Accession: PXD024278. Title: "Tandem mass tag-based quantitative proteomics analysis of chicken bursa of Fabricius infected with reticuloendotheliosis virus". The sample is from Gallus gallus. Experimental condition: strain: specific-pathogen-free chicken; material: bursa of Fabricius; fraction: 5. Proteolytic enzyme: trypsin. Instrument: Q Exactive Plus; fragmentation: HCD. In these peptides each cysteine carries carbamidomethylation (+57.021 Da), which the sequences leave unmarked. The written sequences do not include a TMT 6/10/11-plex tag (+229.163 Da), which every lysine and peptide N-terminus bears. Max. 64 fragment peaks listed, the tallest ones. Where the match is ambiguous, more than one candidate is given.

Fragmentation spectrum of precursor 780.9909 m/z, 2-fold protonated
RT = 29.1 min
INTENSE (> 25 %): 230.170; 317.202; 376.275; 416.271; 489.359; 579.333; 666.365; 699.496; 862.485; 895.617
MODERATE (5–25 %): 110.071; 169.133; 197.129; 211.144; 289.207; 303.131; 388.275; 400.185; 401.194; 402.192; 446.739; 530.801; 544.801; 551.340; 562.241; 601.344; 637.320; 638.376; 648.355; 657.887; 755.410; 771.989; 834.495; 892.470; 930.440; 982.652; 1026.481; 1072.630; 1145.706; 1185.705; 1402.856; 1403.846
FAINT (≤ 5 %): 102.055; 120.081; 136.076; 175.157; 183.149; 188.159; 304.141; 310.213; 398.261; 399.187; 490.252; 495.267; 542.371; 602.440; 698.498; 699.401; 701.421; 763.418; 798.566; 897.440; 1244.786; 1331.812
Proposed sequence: SVYSPVPILK, probability 0.99
Theoretical neutral mass: 1559.9693 Da
Matched intensity: 71%
Observed mass: 1559.967 Da
Order not fixed by the main ion series: none
Peak annotations:
136.076  imm(Y)
169.133  PV-CO internal
183.149  PI-CO internal
197.129  PV internal
211.144  PI internal
230.170  tag ion
289.207  a1
310.213  VPI internal
317.202  b1
376.275  y1
388.275  a2
398.261  b2-H2O
416.271  b2
489.359  y2
551.340  a3
579.333  b3
602.440  y3
648.355  b4-H2O
666.365  b4
699.496  y4
763.418  b5
771.989  prec-H2O²⁺
798.566  y5
834.495  a6
862.485  b6
895.617  y6
982.652  y7
1072.630  b8
1145.706  y8
1185.705  b9
1244.786  y9